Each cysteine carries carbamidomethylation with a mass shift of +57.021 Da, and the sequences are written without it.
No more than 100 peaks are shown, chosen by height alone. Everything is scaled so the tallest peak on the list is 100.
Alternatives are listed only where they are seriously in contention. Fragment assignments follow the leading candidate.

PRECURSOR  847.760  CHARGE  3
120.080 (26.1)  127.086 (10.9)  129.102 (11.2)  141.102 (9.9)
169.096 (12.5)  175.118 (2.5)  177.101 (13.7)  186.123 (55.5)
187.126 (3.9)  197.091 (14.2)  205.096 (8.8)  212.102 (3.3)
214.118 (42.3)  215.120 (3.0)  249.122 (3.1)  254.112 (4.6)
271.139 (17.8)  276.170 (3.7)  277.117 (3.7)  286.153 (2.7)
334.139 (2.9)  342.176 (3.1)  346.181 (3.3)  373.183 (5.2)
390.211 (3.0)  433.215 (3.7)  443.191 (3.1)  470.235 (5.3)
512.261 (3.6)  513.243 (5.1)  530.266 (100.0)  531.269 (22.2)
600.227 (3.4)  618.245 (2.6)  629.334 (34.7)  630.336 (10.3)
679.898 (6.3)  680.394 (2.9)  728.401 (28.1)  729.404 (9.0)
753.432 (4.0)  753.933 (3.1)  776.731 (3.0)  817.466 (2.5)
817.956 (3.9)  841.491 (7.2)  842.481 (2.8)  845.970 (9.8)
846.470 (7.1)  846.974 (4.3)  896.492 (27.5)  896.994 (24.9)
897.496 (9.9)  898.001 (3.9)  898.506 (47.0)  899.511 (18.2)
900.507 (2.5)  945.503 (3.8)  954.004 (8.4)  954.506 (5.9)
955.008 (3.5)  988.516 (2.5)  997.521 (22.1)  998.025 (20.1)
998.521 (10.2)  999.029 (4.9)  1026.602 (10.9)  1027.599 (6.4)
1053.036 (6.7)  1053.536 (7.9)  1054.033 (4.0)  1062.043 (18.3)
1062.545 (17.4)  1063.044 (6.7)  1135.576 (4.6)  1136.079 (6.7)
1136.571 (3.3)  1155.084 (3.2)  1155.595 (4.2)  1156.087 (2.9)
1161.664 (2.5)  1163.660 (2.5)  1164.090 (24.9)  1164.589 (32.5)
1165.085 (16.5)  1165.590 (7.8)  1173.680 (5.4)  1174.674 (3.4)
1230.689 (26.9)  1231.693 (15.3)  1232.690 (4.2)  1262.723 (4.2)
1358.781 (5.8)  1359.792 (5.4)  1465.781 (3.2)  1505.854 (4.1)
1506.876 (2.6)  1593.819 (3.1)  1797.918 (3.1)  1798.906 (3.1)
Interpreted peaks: 120.08 imm F | 175.12 y1 | 177.10 internal GF-CO | 186.12 a2 | 187.13 a2 M+1 | 197.09 b2-NH3 | 205.10 internal GF | 214.12 b2 | 215.12 b2 M+1 | 249.12 internal FE-CO | 254.11 b3-NH3 | 271.14 b3 | 276.17 internal FK | 277.12 internal FE | 334.14 internal GFE | 346.18 y4 | 390.21 internal GFKG | 433.22 y5 | 512.26 y6-H2O | 513.24 y6-NH3 | 530.27 y6 | 531.27 y6 M+1 | 629.33 y7 | 630.34 y7 M+1 | 679.90 y14^2 | 680.39 y14^2 M+1 | 728.40 y8 | 729.40 y8 M+1 | 753.43 y15^2 | 753.93 y15^2 M+1 | 817.47 y17^2 | 841.49 y9 | 845.97 y18^2 | 846.47 y18^2 M+1 | 846.97 y18^2 M+2 | 896.49 y19^2 | 896.99 y19^2 M+1 | 897.50 y19^2 M+2 | 898.00 y19^2 M+3 | 898.51 y10 | 899.51 y10 M+1 | 900.51 y10 M+2 | 945.50 y20-NH3^2 | 954.00 y20^2 | 954.51 y20^2 M+1 | 955.01 y20^2 M+2 | 988.52 y21-H2O^2 | 997.52 y21^2 | 998.03 y21^2 M+1 | 998.52 y21^2 M+2 | 999.03 y21^2 M+3 | 1026.60 y11 | 1027.60 y11 M+1 | 1053.04 y22-H2O^2 | 1053.54 y22-H2O^2 M+1 | 1054.03 y22-H2O^2 M+2 | 1062.04 y22^2 | 1062.55 y22^2 M+1 | 1063.04 y22^2 M+2 | 1135.58 y23^2 | 1136.08 y23^2 M+1 | 1136.57 y23^2 M+2 | 1155.08 b24^2 | 1155.60 b24^2 M+1 | 1156.09 b24^2 M+2 | 1164.09 y24^2 | 1164.59 y24^2 M+1 | 1165.09 y24^2 M+2 | 1165.59 y24^2 M+3 | 1173.68 y12 | 1174.67 y12 M+1 | 1230.69 y13 | 1231.69 y13 M+1 | 1232.69 y13 M+2 | 1358.78 y14 | 1359.79 y14 M+1 | 1505.85 y15
Call: NVGFESDTGGAFKGFKGLVVPSGGGR picked at isotope +1
Probability correct: 0.90
Mods: none
Molecular formula: C113H174N32O35
Cleavages seen: 22 of 25
Species: Homo sapiens

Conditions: Organism of origin: Homo sapiens. The digesting enzyme was trypsin. Fragmentation was carried out by HCD.